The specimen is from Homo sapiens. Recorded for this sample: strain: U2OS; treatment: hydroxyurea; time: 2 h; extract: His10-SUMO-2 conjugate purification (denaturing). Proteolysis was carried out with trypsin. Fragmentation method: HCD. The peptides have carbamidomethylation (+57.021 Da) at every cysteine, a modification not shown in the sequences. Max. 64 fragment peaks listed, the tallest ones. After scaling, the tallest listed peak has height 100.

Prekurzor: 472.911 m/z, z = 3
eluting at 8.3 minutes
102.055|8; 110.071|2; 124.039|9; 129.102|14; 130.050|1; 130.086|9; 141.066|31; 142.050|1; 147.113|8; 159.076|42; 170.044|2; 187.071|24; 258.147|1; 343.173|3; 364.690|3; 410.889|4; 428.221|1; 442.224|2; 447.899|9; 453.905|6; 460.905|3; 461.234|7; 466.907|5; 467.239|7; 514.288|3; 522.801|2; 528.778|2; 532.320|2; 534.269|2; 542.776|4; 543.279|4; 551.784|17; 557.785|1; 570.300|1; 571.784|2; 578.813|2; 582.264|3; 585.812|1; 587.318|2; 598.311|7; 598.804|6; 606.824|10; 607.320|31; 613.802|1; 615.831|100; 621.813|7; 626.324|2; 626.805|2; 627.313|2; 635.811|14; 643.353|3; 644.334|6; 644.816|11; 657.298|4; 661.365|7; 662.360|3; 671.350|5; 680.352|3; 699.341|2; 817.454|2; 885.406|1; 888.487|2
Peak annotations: [(147.11, "y(1) +K"), (532.32, "y(4) +RTQ"), (661.37, "y(5) +E"), (817.45, "y(7) +GV"), (888.49, "y(8) +A"), (522.80, "y(9) 2+ +R"), (587.32, "y(10) 2+ +E"), (615.83, "y(11) 2+ +G"), (410.89, "y(11) 3+"), (680.35, "y(12) 2+ +E"), (453.91, "y(12) 3+"), (187.07, "b(2) +GE"), (657.30, "b(7)"), (885.41, "b(9) +VE"), (571.78, "b(11) 2+ +RT"), (635.81, "b(12) 2+ +Q"), (129.10, "y(1)-H2O"), (130.09, "y(1)-NH3"), (258.15, "y(2)-NH3"), (643.35, "y(5)-H2O"), (644.33, "y(5)-NH3"), (514.29, "y(9)-NH3 2+"), (606.82, "y(11)-H2O 2+"), (607.32, "y(11)-NH3 2+"), (671.35, "y(12)-H2O 2+"), (582.26, "b(6)-H2O"), (626.81, "b(12)-H2O 2+"), (159.08, "a(2)"), (466.91, "precursor-H2O 3+"), (467.24, "precursor-NH3 3+"), (343.17, "GER internal"), (102.06, "imm E")]
Proposed peptide: GEGERAGVERTQK
Conf.: 0.99
PTMs: none | Calculated monoisotopic mass: 1415.7117 Da | Share of listed intensity explained: 70% | Protein's organism: Homo sapiens | Measured neutral mass: 1415.711 Da | Order not shown by the fragments: R10-T11